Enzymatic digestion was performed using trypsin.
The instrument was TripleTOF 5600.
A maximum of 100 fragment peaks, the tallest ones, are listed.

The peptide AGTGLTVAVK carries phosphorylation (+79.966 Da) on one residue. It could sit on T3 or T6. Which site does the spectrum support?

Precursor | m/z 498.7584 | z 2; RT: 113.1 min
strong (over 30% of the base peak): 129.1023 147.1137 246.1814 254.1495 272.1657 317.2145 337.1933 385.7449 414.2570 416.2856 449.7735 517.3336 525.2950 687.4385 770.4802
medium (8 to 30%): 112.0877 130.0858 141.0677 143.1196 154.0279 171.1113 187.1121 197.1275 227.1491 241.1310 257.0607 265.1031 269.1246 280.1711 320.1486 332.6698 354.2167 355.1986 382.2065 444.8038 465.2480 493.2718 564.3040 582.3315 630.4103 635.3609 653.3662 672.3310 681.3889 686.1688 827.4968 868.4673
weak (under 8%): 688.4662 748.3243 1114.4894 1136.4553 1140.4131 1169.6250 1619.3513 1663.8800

T3 fits y5 at 517.3336, y6 at 630.4103 and y7 at 687.4385; the alternative, T6, fails to. Position of the modification: T3. Written out: AGT(ph)GLTVAVK.

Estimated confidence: almost certain, 99%
What each peak is: 517.3336 (y5), 687.4385 (y7), 449.7735 (parent-H3PO4²⁺), 414.2570 (y9-H3PO4²⁺), 147.1137 (y1), 385.7449 (y8-H3PO4²⁺), 246.1814 (y2), 317.2145 (y3), 416.2856 (y4), 770.4802 (y8-H3PO4), 129.1023 (y1-H2O), 382.2065 (b5-H3PO4), 269.1246 (b4-H3PO4), 130.0858 (y1-NH3), 630.4103 (y6), 653.3662 (b8-H3PO4), 582.3315 (b7-H3PO4), 827.4968 (y9-H3PO4), 171.1113 (internal GL), 868.4673 (y8)